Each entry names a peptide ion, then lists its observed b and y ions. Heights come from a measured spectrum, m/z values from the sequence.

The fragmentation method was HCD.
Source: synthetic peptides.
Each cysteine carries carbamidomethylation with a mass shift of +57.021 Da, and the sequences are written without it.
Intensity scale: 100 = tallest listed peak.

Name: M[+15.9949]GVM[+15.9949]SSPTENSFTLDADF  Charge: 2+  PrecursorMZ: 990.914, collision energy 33
166.086 → 57 y1
205.064 → 27 b2
281.113 → 66 y2
304.133 → 100 b3
352.150 → 5 y3
451.168 → 70 b4
467.177 → 4 y4
538.200 → 13 b5
625.232 → 37 b6
722.285 → 5 b7
823.332 → 13 b8
952.375 → 25 b9
1066.418 → 17 b10
1153.450 → 16 b11

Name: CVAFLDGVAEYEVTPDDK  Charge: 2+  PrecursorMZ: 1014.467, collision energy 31
147.113 → 17 y1
260.106 → 64 b2
262.140 → 17 y2
331.143 → 100 b3
377.167 → 7 y3
474.219 → 69 y4
478.212 → 26 b4
575.267 → 37 y5
591.296 → 6 b5
633.298 → 1 y11++
674.336 → 12 y6
706.323 → 4 b6
763.344 → 4 b7
803.378 → 15 y7
849.399 → 2 y15++
862.413 → 5 b8
933.450 → 4 b9
934.452 → 3 y17++
966.441 → 14 y8
1095.484 → 11 y9
1166.521 → 39 y10
1225.556 → 1 b11
1265.590 → 3 y11
1322.611 → 19 y12
1437.638 → 31 y13
1550.722 → 20 y14
1554.714 → 1 b14
1697.791 → 1 y15
1768.828 → 4 y16

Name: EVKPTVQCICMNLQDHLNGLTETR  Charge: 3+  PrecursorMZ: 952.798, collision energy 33
175.119 → 31 y1
229.118 → 16 b2
276.167 → 79 y2
405.209 → 16 y3
506.257 → 31 y4
520.778 → 20 y9++
619.341 → 10 y5
676.362 → 35 y6
698.863 → 20 y12++
790.405 → 96 y7
901.420 → 22 y15++
903.489 → 69 y8
957.962 → 11 y16++
1037.977 → 34 y17++
1040.548 → 100 y9
1102.006 → 22 y18++
1151.541 → 12 y19++
1155.575 → 46 y10
1250.591 → 79 y21++
1283.634 → 39 y11
1396.718 → 19 y12
1510.761 → 29 y13
1641.801 → 13 y14
1801.832 → 26 y15

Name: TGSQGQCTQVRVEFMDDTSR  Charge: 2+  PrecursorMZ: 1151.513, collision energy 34
175.119 → 28 y1
262.151 → 10 y2
363.199 → 100 y3
478.226 → 68 y4
559.247 → 4 b6
593.253 → 7 y5
724.293 → 6 y6
871.361 → 23 y7
1000.404 → 15 y8
1099.472 → 13 y9
1431.665 → 10 b13
1824.800 → 20 b16
1939.827 → 19 b17

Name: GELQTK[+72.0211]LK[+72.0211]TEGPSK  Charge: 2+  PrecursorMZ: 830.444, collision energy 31
147.113 → 26 y1
187.071 → 69 b2
234.145 → 7 y2
300.155 → 46 b3
331.198 → 30 y3
388.219 → 77 y4
409.716 → 2 y7++
428.214 → 15 b4
517.262 → 34 y5
529.262 → 14 b5
566.316 → 3 y9++
616.840 → 8 y10++
618.309 → 85 y6
680.870 → 7 y11++
729.378 → 5 b6
737.412 → 2 y12++
818.425 → 79 y7
842.462 → 3 b7
931.509 → 94 y8
1042.578 → 4 b8
1131.626 → 71 y9
1143.626 → 1 b9
1232.673 → 100 y10
1272.668 → 1 b10
1329.690 → 2 b11
1360.732 → 24 y11
1473.816 → 2 y12

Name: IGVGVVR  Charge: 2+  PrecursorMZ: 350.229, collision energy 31
171.113 → 25 b2
175.119 → 35 y1
265.176 → 6 y5++
270.181 → 2 b3
274.187 → 5 y2
327.203 → 3 b4
373.256 → 5 y3
426.271 → 1 b5
430.277 → 52 y4
525.340 → 1 b6
529.346 → 30 y5
586.367 → 100 y6

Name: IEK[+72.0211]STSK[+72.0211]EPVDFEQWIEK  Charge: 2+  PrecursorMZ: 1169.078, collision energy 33
147.113 → 16 y1
243.134 → 18 b2
276.155 → 11 y2
389.239 → 12 y3
443.250 → 54 b3
575.319 → 30 y4
703.377 → 14 y5
979.488 → 22 y7
1094.515 → 22 y8
1290.636 → 100 y10
1419.679 → 25 y11
1619.795 → 13 y12
1706.827 → 15 y13

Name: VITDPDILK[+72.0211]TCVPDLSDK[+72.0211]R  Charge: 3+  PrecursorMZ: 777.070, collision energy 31
175.119 → 21 y1
213.160 → 31 b2
314.207 → 8 b3
345.693 → 2 y5++
375.235 → 26 y2
429.234 → 10 b4
451.733 → 28 y7++
490.262 → 6 y3
501.267 → 3 y8++
526.287 → 2 b5
534.303 → 5 b9++
577.294 → 13 y4
631.806 → 1 y10++
641.314 → 11 b6
664.842 → 1 b11++
690.378 → 31 y5
731.864 → 3 y11++
754.398 → 16 b7
805.405 → 12 y6
844.948 → 1 y13++
867.482 → 9 b8
876.958 → 1 b15++
902.458 → 100 y7
950.988 → 2 y15++
977.988 → 2 b17++
1001.526 → 10 y8
1067.598 → 5 b9
1168.646 → 1 b10
1262.604 → 1 y10
1328.677 → 1 b11
1462.721 → 1 y11

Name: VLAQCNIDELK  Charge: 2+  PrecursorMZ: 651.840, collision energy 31
147.113 → 48 y1
213.160 → 100 b2
260.197 → 28 y2
284.197 → 17 b3
366.200 → 1 y6++
389.239 → 13 y3
412.255 → 6 b4
446.216 → 8 y7++
504.266 → 40 y4
510.245 → 11 y8++
545.763 → 2 y9++
572.286 → 3 b5
617.350 → 24 y5
686.329 → 2 b6
731.393 → 22 y6
891.424 → 51 y7
1019.483 → 27 y8
1043.483 → 6 b9
1090.520 → 84 y9
1203.604 → 12 y10

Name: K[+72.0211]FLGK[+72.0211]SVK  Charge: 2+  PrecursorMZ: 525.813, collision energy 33
147.113 → 24 y1
246.181 → 6 y2
333.213 → 16 y3
348.192 → 20 b2
461.276 → 10 b3
518.297 → 5 b4
533.329 → 5 y4
590.351 → 48 y5
703.435 → 100 y6
850.503 → 47 y7

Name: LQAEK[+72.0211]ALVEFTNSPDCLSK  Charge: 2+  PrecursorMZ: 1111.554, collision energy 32
147.113 → 23 y1
234.145 → 10 y2
242.150 → 84 b2
313.187 → 100 b3
442.230 → 23 b4
507.260 → 2 y4
642.346 → 57 b5
713.383 → 19 b6
826.467 → 28 b7
890.943 → 4 y15++
925.535 → 27 b8
990.983 → 2 y17++
1054.578 → 29 b9
1055.012 → 4 y18++
1201.646 → 2 b10
1297.573 → 6 y11
1302.694 → 1 b11
1396.641 → 2 y12
1503.769 → 10 b13